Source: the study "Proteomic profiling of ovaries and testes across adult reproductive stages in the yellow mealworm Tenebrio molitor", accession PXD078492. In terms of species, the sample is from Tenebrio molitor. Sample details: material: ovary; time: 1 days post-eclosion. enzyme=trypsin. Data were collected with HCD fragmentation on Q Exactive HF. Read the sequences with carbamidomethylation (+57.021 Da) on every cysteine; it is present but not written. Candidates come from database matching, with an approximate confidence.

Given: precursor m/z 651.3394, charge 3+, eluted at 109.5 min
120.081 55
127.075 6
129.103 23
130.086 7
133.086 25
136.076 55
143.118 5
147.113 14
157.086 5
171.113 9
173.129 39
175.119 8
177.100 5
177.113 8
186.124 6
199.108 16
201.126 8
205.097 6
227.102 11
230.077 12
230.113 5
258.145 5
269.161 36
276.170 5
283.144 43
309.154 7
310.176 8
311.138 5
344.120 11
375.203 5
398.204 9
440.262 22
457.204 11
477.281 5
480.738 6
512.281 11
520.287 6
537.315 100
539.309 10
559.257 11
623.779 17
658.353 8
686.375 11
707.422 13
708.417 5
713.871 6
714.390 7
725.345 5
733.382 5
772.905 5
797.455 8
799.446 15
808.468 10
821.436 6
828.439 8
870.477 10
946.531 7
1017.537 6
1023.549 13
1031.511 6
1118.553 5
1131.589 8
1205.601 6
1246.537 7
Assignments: 147.113 -> y1 | 310.176 -> y2 | 799.446 -> y6 | 870.477 -> y7 | 1017.537 -> y8 | 1131.589 -> y9 | 658.353 -> y11 2+ | 772.905 -> y13 2+ | 821.436 -> y14 2+ | 311.138 -> b2 | 129.103 -> y1-H2O | 130.086 -> y1-NH3 | 713.871 -> y12-NH3 2+ | 283.144 -> a2 | 375.203 -> internal-LNF | 398.204 -> internal-PTQA | 120.081 -> Imm-F | 136.076 -> Imm-Y
Potential peptides:
1. YFPTQALNFAFKDVYK | secure
Formula: C96H134N20O24 | Calculated mass: 1950.9880 Da | Precursor error: +4.3 ppm | Backbone bonds with an ion: 9 of 15 | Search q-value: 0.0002
Apparently also in the isolation window: SIGFVDESGDFLFHNIR, 3+, precursor 651.66. Ions: 175.119 -> y1 | 258.145 -> b3 | 686.375 -> y5 | 946.531 -> y7 | 1205.601 -> y10